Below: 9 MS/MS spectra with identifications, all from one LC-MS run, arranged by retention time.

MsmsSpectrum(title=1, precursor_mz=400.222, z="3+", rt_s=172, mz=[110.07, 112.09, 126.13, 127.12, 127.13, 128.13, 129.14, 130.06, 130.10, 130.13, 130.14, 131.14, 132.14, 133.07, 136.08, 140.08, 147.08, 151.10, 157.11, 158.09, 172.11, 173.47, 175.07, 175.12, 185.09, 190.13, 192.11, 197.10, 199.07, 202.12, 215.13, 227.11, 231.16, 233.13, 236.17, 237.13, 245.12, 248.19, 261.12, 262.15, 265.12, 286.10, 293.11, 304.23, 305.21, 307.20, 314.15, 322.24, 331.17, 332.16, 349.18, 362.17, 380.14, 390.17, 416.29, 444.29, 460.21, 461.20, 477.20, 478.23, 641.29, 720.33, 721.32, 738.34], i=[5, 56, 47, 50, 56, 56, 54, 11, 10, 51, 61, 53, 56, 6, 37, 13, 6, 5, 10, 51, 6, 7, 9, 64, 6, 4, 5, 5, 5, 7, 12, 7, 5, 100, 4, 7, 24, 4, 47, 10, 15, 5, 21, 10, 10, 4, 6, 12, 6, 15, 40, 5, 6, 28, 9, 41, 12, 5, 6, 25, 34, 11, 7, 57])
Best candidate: [iTRAQ8plex]-RPYESSR
Match confidence: 0.99
Modifications: an iTRAQ 8-plex tag on the N-terminus
Calculated mass: 1197.6409 Da
Peak identities: y1+ 175.12, y2+ 262.15, y3+ 349.18, y4+ 478.23, y5+ 641.29, y6+ 738.34, b1++ 231.16, y1-H2O+ 157.11, y1-NH3+ 158.09, y2-NH3+ 245.12, y3-H2O+ 331.17, y3-NH3+ 332.16, y4-H2O+ 460.21, y4-NH3+ 461.20, y6-H2O+ 720.33, y6-NH3+ 721.32, YES internal 380.14, PYE internal 390.17, PYES internal 477.20, immonium R-NH3 112.09, immonium Y 136.08, whole tag 305.21

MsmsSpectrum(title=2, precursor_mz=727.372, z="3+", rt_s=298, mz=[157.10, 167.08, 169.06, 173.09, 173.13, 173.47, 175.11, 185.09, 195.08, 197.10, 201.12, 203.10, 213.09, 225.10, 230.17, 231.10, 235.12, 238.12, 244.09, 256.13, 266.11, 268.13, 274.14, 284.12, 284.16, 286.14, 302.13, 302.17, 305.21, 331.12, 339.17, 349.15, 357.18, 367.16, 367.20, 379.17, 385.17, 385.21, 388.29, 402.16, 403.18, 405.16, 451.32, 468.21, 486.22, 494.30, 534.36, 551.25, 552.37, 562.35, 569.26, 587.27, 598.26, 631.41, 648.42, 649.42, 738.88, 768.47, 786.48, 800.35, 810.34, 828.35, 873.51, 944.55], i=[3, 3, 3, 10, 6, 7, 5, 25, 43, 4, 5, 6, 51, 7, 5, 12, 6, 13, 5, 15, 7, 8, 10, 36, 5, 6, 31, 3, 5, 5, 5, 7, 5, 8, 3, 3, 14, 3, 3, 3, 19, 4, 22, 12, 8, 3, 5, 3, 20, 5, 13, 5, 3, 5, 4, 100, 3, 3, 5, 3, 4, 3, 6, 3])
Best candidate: [Acetyl]-STATTTVTTSDQASHPTK[iTRAQ8plex]
Match confidence: 0.99
Modifications: acetylation on the N-terminus and an iTRAQ 8-plex tag on K18
Calculated mass: 2179.0911 Da
Peak identities: y1+ 451.32, y2+ 552.37, y3+ 649.42, y4+ 786.48, y5+ 873.51, y6+ 944.55, y11++ 738.88, b2+ 231.10, b3+ 302.13, b4+ 403.18, y2-H2O+ 534.36, y3-H2O+ 631.41, y4-H2O+ 768.47, b2-H2O+ 213.09, b3-H2O+ 284.12, b4-H2O+ 385.17, b5-H2O+ 486.22, b6-H2O+ 587.27, a2+ 203.10, a3+ 274.14, TA internal 173.09, TV-CO internal 173.13, SH-CO internal 197.10, TV internal 201.12, SH internal 225.10, HP internal 235.12, DQ internal 244.09, TTV-H2O internal 284.16, TTV internal 302.17, SDQ internal 331.12, SDQA internal 402.16, TTSD internal 405.16, whole tag 305.21

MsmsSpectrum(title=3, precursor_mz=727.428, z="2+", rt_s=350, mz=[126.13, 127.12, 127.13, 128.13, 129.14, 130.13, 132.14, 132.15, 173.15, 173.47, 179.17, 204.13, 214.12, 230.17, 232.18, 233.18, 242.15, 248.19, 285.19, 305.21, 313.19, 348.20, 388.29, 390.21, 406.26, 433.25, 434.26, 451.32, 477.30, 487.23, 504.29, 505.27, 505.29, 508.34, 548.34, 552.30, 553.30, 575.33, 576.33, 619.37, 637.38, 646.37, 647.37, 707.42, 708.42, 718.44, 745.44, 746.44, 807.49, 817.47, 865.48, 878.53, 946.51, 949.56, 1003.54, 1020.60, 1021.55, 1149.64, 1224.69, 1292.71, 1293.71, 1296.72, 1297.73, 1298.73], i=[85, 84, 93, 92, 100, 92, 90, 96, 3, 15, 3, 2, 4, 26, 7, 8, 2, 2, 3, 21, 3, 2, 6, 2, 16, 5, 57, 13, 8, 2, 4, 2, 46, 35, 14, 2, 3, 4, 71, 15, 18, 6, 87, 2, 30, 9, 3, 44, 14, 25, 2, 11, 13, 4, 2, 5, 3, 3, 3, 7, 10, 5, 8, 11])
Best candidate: [iTRAQ8plex]-EAAAVAEGK[iTRAQ8plex]
Match confidence: 0.99
Modifications: an iTRAQ 8-plex tag on the N-terminus and an iTRAQ 8-plex tag on K9
Calculated mass: 1452.8398 Da
Peak identities: y1+ 451.32, y2+ 508.34, y3+ 637.38, y4+ 708.42, y5+ 807.49, y6+ 878.53, y7+ 949.56, y8+ 1020.60, b1+ 434.26, b2+ 505.29, b3+ 576.33, b4+ 647.37, b5+ 746.44, b6+ 817.47, b7+ 946.51, b8+ 1003.54, y3-H2O+ 619.37, a1+ 406.26, a2+ 477.30, a3+ 548.34, a5+ 718.44, AAA internal 214.12, AAV internal 242.15, AAAV internal 313.19, whole tag 305.21

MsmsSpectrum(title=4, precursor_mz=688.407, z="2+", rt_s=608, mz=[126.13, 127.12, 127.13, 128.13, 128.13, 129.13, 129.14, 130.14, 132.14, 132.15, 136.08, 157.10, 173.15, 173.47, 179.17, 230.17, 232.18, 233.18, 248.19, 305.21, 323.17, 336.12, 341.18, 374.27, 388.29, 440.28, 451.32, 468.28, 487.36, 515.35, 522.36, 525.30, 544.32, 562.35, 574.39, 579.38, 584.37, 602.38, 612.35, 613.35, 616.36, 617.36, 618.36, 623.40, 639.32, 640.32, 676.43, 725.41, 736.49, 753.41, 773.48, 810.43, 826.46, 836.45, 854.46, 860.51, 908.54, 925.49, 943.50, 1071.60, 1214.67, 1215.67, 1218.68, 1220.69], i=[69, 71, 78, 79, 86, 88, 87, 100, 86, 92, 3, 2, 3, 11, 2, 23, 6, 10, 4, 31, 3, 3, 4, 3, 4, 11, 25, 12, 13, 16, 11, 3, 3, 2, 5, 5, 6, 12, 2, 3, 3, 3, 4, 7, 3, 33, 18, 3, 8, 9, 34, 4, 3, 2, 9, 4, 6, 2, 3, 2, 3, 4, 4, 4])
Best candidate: [iTRAQ8plex]-YGDLTAK[iTRAQ8plex]
Match confidence: 0.90
Modifications: an iTRAQ 8-plex tag on the N-terminus and an iTRAQ 8-plex tag on K7
Calculated mass: 1374.7968 Da
Peak identities: y1+ 451.32, y2+ 522.36, y3+ 623.40, y4+ 736.49, y6+ 908.54, b1+ 468.28, b2+ 525.30, b3+ 640.32, b4+ 753.41, b5+ 854.46, b6+ 925.49, b5-H2O+ 836.45, a1+ 440.28, a4+ 725.41, a5+ 826.46, immonium Y 136.08, whole tag 305.21

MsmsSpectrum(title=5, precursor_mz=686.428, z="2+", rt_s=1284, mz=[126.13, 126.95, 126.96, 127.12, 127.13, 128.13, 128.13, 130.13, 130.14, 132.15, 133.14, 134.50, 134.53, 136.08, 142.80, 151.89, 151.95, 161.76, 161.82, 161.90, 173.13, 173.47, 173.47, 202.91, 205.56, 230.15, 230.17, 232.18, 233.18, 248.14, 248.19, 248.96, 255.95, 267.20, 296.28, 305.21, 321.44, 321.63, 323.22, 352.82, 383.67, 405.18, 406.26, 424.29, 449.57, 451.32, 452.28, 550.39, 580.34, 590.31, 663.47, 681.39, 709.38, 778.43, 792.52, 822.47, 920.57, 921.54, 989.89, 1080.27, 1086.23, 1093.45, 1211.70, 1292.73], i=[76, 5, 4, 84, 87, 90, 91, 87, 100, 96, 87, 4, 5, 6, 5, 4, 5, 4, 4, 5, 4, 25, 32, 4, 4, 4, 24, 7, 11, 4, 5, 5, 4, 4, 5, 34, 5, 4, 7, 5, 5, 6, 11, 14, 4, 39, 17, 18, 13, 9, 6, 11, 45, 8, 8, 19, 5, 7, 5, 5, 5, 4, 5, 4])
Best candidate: [iTRAQ8plex]-FADAIVK[iTRAQ8plex]
Match confidence: 0.90
Modifications: an iTRAQ 8-plex tag on the N-terminus and an iTRAQ 8-plex tag on K7
Calculated mass: 1370.8383 Da
Peak identities: y1+ 451.32, y2+ 550.39, y3+ 663.47, y6+ 920.57, b1+ 452.28, b4+ 709.38, b5+ 822.47, b6+ 921.54, a1+ 424.29, a4+ 681.39, whole tag 305.21

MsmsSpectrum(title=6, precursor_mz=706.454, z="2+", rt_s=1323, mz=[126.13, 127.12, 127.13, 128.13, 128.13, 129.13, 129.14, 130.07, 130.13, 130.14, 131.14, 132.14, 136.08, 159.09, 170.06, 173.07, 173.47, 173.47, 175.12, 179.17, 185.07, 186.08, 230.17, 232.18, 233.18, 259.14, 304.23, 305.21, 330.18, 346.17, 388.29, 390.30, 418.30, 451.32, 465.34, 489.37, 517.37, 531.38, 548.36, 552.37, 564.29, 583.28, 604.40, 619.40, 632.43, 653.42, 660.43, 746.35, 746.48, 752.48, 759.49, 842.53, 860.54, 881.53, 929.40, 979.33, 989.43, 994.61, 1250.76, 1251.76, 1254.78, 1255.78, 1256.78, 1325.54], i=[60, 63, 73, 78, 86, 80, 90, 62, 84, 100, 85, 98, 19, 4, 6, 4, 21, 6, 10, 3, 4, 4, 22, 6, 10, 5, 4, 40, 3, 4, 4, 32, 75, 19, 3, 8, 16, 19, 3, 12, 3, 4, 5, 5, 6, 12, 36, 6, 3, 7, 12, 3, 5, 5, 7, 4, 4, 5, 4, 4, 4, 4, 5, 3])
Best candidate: [iTRAQ8plex]-LLEVTTK[iTRAQ8plex]
Match confidence: 0.90
Modifications: an iTRAQ 8-plex tag on the N-terminus and an iTRAQ 8-plex tag on K7
Calculated mass: 1410.8907 Da
Peak identities: y1+ 451.32, y2+ 552.37, y3+ 653.42, y4+ 752.48, y5+ 881.53, y6+ 994.61, b1+ 418.30, b2+ 531.38, b3+ 660.43, b4+ 759.49, b5+ 860.54, b5-H2O+ 842.53, a1+ 390.30, a3+ 632.43, whole tag 305.21

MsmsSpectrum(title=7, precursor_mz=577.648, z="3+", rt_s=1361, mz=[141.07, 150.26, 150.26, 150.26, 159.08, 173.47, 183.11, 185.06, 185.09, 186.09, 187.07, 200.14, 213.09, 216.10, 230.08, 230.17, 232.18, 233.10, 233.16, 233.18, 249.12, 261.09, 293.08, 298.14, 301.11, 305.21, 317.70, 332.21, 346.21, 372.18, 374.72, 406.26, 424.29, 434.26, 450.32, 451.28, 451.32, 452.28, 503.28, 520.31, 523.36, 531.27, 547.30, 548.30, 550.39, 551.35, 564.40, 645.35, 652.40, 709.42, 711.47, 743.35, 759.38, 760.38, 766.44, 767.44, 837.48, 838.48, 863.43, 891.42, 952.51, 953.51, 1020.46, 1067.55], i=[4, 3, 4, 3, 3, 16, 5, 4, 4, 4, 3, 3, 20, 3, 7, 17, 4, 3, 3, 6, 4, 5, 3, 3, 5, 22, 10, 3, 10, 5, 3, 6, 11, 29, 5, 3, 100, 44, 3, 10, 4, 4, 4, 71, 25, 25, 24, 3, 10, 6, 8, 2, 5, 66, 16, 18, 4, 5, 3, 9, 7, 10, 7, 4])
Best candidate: [iTRAQ8plex]-ENPDMEFLK[iTRAQ8plex]
Match confidence: 0.99
Modifications: an iTRAQ 8-plex tag on the N-terminus and an iTRAQ 8-plex tag on K9
Calculated mass: 1729.9170 Da
Peak identities: y1+ 451.32, y2+ 564.40, y3+ 711.47, b1+ 434.26, b2+ 548.30, b3+ 645.35, b4+ 760.38, b5+ 891.42, b6+ 1020.46, b2-NH3+ 531.27, b4-NH3+ 743.35, a1+ 406.26, a2+ 520.31, a5+ 863.43, PD-CO internal 185.09, PD internal 213.09, ME-CO internal 233.10, ME internal 261.09, whole tag 305.21

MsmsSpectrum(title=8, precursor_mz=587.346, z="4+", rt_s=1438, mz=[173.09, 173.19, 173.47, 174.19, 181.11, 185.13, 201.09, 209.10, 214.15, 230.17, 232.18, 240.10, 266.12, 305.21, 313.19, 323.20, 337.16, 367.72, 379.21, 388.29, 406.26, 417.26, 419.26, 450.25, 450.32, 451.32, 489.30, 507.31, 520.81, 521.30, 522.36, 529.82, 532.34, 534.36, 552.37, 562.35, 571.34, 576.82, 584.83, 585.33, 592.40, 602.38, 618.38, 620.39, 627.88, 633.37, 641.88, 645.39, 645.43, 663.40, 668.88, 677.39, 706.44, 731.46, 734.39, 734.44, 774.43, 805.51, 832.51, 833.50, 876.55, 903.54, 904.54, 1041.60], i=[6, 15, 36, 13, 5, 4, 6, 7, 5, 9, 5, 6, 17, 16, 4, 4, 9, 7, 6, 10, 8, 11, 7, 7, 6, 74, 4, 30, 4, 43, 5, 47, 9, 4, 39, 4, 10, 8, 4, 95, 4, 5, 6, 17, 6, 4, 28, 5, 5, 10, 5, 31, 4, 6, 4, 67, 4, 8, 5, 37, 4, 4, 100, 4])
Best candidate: [iTRAQ8plex]-TTLNVAHQIALAEQTK[iTRAQ8plex]
Match confidence: 0.99
Modifications: an iTRAQ 8-plex tag on the N-terminus and an iTRAQ 8-plex tag on K16
Calculated mass: 2345.3528 Da
Peak identities: y1+ 451.32, y2+ 552.37, b1+ 406.26, b2+ 507.31, b3+ 620.39, b4+ 734.44, b5+ 833.50, b6+ 904.54, b7+ 1041.60, b7++ 521.30, b8++ 585.33, b9++ 641.88, b10++ 677.39, y2-H2O+ 534.36, y3-NH3+ 663.40, b2-H2O+ 489.30, b3-H2O+ 602.38, b8-NH3++ 576.82, b9-NH3++ 633.37, b10-NH3++ 668.88, a3+ 592.40, a4+ 706.44, a5+ 805.51, a6+ 876.55, AE-CO internal 173.09, AH-CO internal 181.11, IA internal 185.13, AE internal 201.09, AH internal 209.10, HQ internal 266.12, QIA internal 313.19, AHQ internal 337.16, HQI internal 379.21, AHQI internal 450.25, whole tag 305.21

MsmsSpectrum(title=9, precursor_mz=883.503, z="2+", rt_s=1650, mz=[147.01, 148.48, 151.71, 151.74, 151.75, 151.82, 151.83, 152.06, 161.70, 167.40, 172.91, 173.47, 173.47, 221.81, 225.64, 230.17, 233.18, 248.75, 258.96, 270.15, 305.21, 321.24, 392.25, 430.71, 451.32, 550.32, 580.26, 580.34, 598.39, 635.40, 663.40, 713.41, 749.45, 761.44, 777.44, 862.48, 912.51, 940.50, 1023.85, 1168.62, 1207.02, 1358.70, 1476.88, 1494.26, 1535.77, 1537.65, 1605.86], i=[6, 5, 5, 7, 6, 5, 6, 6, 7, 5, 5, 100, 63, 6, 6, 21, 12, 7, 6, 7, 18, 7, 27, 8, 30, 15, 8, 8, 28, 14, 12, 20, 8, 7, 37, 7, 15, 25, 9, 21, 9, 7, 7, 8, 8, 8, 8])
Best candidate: [iTRAQ8plex]-STGLNYIDFK[iTRAQ8plex]
Match confidence: 0.99
Modifications: an iTRAQ 8-plex tag on the N-terminus and an iTRAQ 8-plex tag on K10
Calculated mass: 1764.9872 Da
Peak identities: y1+ 451.32, y2+ 598.39, y3+ 713.41, b1+ 392.25, b3+ 550.32, b4+ 663.40, b5+ 777.44, b6+ 940.50, b8+ 1168.62, a4+ 635.40, a5+ 749.45, a6+ 912.51, whole tag 305.21

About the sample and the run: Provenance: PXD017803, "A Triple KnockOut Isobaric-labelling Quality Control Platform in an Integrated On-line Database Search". The origin of the sample is Saccharomyces cerevisiae. The protease used was trypsin. Which fragmentation method? HCD.